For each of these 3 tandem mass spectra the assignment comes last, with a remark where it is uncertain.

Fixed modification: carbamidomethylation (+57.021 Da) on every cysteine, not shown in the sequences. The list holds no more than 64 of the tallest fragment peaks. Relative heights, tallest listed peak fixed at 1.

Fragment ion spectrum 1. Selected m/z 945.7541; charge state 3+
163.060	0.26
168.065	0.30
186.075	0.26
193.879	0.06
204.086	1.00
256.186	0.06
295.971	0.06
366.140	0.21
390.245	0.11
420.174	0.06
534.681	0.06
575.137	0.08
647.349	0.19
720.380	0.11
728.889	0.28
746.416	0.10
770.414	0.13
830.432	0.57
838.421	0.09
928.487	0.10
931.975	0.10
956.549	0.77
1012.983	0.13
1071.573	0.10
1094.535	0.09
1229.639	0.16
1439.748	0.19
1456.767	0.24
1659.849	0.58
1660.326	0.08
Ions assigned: 168.065 = HexNAc-2H2O; 186.075 = HexNAc-H2O; 204.086 = HexNAc; 366.140 = HexHexNAc; 390.245 = y3+; 647.349 = y6+; 728.889 = Y0++; 746.416 = y7+; 830.432 = Y1++; 931.975 = Y2++; 956.549 = y9+; 1012.983 = Y3++; 1071.573 = y10+; 1229.639 = y12+; 1456.767 = Y0+; 1659.849 = Y1+
Match: LN[Glycan:HexNAc2Hex6]GTDPIVAADSKR
How sure: probable
Calculated monoisotopic mass: 2834.2438 Da
Precursor error: -1.2 ppm
From protein: Prolow-density lipoprotein receptor-related protein 1 (LRP1, Q07954)

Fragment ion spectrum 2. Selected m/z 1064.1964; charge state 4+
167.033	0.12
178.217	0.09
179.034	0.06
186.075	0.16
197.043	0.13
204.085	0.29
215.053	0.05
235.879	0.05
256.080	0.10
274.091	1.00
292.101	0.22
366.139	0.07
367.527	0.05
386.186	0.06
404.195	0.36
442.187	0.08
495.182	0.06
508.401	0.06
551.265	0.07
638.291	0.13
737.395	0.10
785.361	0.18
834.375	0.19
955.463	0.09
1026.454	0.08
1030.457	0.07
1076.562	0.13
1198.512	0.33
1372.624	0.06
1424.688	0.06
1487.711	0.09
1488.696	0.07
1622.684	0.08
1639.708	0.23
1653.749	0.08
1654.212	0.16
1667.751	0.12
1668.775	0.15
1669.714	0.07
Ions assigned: none made
Match: unassigned

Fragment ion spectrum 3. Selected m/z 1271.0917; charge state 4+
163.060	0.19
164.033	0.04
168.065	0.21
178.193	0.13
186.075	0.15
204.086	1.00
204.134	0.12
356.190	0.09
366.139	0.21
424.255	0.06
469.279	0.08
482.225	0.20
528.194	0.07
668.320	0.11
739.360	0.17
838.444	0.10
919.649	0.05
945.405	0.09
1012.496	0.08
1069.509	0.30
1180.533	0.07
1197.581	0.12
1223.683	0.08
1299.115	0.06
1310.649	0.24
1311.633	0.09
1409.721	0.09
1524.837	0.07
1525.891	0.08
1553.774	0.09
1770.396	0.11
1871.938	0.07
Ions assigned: 168.065 = HexNAc-2H2O; 186.075 = HexNAc-H2O; 204.086 = HexNAc; 204.134 = y2+; 356.190 = b3+; 366.139 = HexHexNAc; 469.279 = b4+; 482.225 = y4+; 528.194 = Hex2HexNAc; 668.320 = y6+; 739.360 = y7+; 838.444 = y8+; 1012.496 = y10+; 1069.509 = y11+; 1180.533 = y12-NH3+; 1197.581 = y12+; 1223.683 = b11+; 1299.115 = y26-NH3++; 1310.649 = y13+; 1409.721 = y14+; 1524.837 = b14+; 1553.774 = y16+; 1770.396 = Y0++; 1871.938 = Y1++
Match: IQNILSEKPTVTTVYANN[Glycan:HexNAc2Hex7]GSVLQGSSVASVYDGK selected as M+1
How sure: probable
Calculated monoisotopic mass: 5079.3440 Da
From protein: Serum paraoxonase/arylesterase 2 (PON2, Q15165)

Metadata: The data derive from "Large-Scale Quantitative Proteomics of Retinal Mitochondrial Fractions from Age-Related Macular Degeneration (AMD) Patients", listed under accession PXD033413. The sample was sourced from Homo sapiens. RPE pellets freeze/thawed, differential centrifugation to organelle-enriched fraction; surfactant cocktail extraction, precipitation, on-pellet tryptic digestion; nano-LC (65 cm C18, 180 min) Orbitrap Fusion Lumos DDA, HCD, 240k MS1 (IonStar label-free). Experimental condition: material: retinal pigment epithelium, organelle-enriched fraction; clinical group: early AMD (Minnesota Grading System stage 2). Protein cleavage by trypsin. The experiment used Orbitrap Fusion Lumos as its mass spectrometer.